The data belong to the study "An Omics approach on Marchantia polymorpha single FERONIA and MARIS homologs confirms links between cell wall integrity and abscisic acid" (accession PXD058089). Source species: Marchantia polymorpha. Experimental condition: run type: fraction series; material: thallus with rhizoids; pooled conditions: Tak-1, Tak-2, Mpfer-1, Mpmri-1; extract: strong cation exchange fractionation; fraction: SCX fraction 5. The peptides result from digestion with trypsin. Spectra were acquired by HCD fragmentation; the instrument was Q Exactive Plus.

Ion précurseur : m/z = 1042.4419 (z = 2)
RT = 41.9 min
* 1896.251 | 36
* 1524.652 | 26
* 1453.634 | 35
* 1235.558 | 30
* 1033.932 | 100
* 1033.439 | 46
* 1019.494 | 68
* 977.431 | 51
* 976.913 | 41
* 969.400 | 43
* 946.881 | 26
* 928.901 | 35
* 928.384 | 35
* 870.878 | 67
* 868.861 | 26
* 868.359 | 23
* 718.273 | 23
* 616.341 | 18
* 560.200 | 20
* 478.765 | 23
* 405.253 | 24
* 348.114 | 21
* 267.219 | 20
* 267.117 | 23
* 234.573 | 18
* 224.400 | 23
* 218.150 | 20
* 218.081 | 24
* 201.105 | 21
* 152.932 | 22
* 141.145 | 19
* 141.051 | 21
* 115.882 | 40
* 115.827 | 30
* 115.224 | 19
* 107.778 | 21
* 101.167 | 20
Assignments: 1033.932: p-NH3^2 | 1019.494: y8 | 870.878: y15^2 | 1033.439: p-H2O^2 | 969.400: b17^2 | 976.913: y17^2 | 1453.634: y12 | 928.384: y16^2 | 1235.558: y10 | 868.861: b15^2 iso1 | 1524.652: y13 | 718.273: b7 | 868.359: b15^2 | 201.105: a2 | 560.200: b5 | 218.150: y2
Leading candidate: MPDSEASMTDQQREEMAK (confidence 0.99)
Molecular formula: C81H134N24O34S3
Mass error: +1.7 ppm
Backbone bonds with an ion: 11 of 17
Taxon: Marchantia polymorpha
Precursor neutral mass: 2082.869 Da
Order not fixed by the main ion series: S4-E5, T9-D10, Q11-E15